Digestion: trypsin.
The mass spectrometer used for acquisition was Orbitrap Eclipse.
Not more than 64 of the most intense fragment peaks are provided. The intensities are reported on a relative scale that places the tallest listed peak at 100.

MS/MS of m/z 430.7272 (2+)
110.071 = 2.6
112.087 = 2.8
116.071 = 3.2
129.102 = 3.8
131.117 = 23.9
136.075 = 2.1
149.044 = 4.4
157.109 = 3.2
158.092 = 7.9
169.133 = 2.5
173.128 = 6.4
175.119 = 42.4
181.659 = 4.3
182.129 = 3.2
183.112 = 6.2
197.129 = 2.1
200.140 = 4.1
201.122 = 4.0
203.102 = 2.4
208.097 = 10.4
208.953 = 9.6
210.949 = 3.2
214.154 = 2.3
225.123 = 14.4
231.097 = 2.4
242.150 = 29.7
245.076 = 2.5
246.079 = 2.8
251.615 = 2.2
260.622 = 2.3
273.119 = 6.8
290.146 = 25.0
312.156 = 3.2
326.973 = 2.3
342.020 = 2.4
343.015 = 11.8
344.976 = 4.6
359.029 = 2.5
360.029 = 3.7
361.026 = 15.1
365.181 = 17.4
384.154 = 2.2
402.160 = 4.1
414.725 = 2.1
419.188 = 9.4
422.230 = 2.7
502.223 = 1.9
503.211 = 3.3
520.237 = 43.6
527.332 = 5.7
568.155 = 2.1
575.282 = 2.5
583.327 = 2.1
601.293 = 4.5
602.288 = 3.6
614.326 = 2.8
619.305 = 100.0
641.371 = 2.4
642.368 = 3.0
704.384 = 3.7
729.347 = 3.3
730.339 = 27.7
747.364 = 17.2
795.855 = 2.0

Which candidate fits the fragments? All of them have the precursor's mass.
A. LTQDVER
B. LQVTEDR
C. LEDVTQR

The peptide is LQVTEDR (B). Number of matched b and y ions: 2 for A, 8 for B and 2 for C.

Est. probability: 0.99
Matched peaks:
imm(R-NH3): 112.087
y1-H2O: 157.109
y1-NH3: 158.092
int VT-CO: 173.128
y1: 175.119
int VT-H2O: 183.112
int VT: 201.122
int TE-CO: 203.102
a2: 214.154
b2-NH3: 225.123
int TE: 231.097
b2: 242.150
int ED: 245.076
y4-H2O++: 251.615
y4++: 260.622
y2-NH3: 273.119
y2: 290.146
y6-H2O++: 365.181
y3-NH3: 402.160
y3: 419.188
y4-H2O: 502.223
y4-NH3: 503.211
y4: 520.237
y5-H2O: 601.293
y5: 619.305
y6-H2O: 729.347
y6-NH3: 730.339
y6: 747.364